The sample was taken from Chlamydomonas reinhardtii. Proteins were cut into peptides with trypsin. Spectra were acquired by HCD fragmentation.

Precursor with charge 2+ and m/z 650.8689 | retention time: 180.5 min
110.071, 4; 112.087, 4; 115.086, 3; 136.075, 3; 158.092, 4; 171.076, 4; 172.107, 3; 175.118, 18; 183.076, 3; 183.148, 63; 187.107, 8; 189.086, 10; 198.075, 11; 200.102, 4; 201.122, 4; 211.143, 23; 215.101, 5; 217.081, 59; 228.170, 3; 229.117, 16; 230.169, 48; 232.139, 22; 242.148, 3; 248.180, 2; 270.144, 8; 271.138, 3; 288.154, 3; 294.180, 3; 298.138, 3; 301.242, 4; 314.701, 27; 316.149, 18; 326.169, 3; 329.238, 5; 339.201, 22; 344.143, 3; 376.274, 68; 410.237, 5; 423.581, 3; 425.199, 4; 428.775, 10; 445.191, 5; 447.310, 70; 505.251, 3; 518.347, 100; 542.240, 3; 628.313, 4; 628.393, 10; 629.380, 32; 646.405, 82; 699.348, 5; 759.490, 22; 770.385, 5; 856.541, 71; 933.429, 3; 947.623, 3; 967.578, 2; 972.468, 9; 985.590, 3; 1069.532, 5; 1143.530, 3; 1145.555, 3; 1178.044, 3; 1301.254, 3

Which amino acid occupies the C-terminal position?
Residue: lysine (K).

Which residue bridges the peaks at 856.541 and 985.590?
A residue mass of 129.043, that of glutamate (E), matches the observed gap of 129.049.

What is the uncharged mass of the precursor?
First m/z − 1.00728, then × 2: 1299.723 Da.

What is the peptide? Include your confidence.
TDVEPIQAAK[TMT6plex], secure

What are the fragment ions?
518.347 → y3
646.405 → y4
856.541 → y6
447.310 → y2
376.274 → y1
183.148 → internal PI-CO
217.081 → b2
230.169 → tag ion
629.380 → y4-NH3
211.143 → internal PI
339.201 → internal PIQ
759.490 → y5
316.149 → b3
229.117 → internal VE
628.393 → y4-H2O
428.775 → y6^2+
189.086 → a2
187.107 → internal DV-CO
410.237 → internal PIQA
445.191 → b4
215.101 → internal DV
201.122 → internal VE-CO
200.102 → internal QA
288.154 → a3
242.148 → internal IQ
326.169 → internal VEP
298.138 → b3-H2O
172.107 → internal QA-CO
985.590 → y7
542.240 → b5
344.143 → internal DVE
271.138 → internal QAA
967.578 → y7-H2O

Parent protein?
Dynein alpha chain, flagellar outer arm (ODA11, Q39610), residues 1053 to 1062 (not unique: other genes encoding it, 1).

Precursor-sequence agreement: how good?
The calculated value is m/z 650.8691, and the resulting error is -0.4 ppm.

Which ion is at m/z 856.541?
m/z 856.541, ion y6, the last 6 residues (PIQAAK), charge 1+.